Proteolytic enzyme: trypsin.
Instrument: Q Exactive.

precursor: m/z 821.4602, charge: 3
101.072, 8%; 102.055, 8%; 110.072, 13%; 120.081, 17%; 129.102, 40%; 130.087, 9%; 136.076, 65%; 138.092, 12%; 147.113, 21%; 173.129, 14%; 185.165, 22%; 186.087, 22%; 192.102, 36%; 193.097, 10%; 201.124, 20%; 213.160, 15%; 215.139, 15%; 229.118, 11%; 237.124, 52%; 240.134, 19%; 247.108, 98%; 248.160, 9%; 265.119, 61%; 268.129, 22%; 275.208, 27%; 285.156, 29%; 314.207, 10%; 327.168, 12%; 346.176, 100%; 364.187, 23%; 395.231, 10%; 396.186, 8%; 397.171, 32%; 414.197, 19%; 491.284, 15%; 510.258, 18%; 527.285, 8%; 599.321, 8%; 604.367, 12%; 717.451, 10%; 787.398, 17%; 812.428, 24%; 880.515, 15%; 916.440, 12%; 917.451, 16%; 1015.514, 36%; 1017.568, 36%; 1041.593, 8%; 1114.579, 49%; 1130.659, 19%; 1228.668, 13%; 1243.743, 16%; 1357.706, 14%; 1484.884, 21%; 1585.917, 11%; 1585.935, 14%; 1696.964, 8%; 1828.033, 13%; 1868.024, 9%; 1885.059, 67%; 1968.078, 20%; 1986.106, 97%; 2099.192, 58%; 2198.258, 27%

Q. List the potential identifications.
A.
* YTVLTGNQTGALLLHYLLSEKK [99%]

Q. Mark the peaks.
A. 346.176 [b3-H2O], 247.108 [b2-H2O], 1986.106 [y18], 1885.059 [y17], 136.076 [imm(Y)], 265.119 [b2], 2099.192 [y19], 237.124 [a2], 129.102 [y1-H2O], 1017.568 [y8], 2198.258 [y20], 275.208 [y2], 364.187 [b3], 185.165 [internal-VL-CO], 1484.884 [y13], 147.113 [y1], 201.124 [internal-TV], 1968.078 [y18-H2O], 1130.659 [y9], 1243.743 [y10], 491.284 [y4], 880.515 [y7], 213.160 [internal-VL], 215.139 [internal-LT], 1585.935 [y14], 173.129 [internal-TV-CO], 1828.033 [y16], 110.072 [imm(H)], 604.367 [y5], 314.207 [internal-TVL], 717.451 [y6], 1868.024 [y17-NH3], 130.087 [y1-NH3], 102.055 [imm(E)], 101.072 [imm(Q)], 1696.964 [y15-NH3], 1041.593 [y19-NH3++]

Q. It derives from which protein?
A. Phosphoglucomutase (pgcA, P18159), residues 320 to 341.

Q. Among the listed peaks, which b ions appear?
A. b2 and b3.

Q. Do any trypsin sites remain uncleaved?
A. 1, namely after K21.

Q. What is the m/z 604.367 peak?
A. The ion at m/z 604.367 is y5, corresponding to the last 5 residues (LSEKK), charge 1+.